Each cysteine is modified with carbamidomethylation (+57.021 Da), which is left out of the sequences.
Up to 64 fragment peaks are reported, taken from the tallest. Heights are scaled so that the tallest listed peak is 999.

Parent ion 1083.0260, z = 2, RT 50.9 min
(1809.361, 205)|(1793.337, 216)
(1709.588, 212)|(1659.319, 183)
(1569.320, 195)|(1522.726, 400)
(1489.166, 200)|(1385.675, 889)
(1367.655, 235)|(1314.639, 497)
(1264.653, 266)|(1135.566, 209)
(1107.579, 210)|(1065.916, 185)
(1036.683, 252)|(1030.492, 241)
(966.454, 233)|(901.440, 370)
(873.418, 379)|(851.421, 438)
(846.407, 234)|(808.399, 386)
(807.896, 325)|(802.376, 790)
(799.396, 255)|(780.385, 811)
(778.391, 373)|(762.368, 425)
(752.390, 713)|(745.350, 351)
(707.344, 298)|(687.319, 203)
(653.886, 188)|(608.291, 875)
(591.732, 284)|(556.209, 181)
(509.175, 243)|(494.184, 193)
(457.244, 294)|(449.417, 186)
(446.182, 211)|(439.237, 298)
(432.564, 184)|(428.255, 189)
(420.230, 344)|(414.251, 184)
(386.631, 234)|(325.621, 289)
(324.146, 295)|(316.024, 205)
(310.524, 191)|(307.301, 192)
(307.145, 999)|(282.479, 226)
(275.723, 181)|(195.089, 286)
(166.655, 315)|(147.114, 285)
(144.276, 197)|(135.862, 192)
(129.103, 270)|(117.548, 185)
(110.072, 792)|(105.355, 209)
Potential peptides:
* AGLTNWHAGNIEVGHGMICK | 0.99
PTMs: only the fixed ones; Mass error: +3.2 ppm; Matched intensity: 61%; Source protein: Histone-lysine N-methyltransferase SMYD1 (SMYD1, Q8NB12); Location: 399-418; Precursor neutral mass: 2164.037 Da
Fragment assignments: 147.114 -> y1, 307.145 -> y2, 420.230 -> y3, 608.291 -> y5, 745.350 -> y6, 802.376 -> y7, 901.440 -> y8, 1030.492 -> y9, 1314.639 -> y12, 1385.675 -> y13, 1522.726 -> y14, 457.244 -> b5, 780.385 -> b7, 851.421 -> b8, 1135.566 -> b11, 807.896 -> b16++, 873.418 -> b17++, 129.103 -> y1-H2O, 1367.655 -> y13-H2O, 846.407 -> y15-NH3++, 439.237 -> b5-H2O, 762.368 -> b7-H2O, 752.390 -> a7, 1107.579 -> a11, 195.089 -> internal-GH, 324.146 -> internal-WH, 110.072 -> immonium H, 808.399 -> b16++ iso1

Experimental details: Organism(s): Homo sapiens. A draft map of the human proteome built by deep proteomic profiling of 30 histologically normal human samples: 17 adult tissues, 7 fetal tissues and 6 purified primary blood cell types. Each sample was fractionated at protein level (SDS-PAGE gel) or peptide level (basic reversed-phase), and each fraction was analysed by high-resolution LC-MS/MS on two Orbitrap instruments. Sample conditions: clinical group: histologically normal; time: adult; material: heart; extract: basic reversed-phase peptide fractionation; method: basic reversed-phase fractionation, LTQ Orbitrap Velos; fraction: 19. Enzyme: trypsin. Fragmentation = HCD.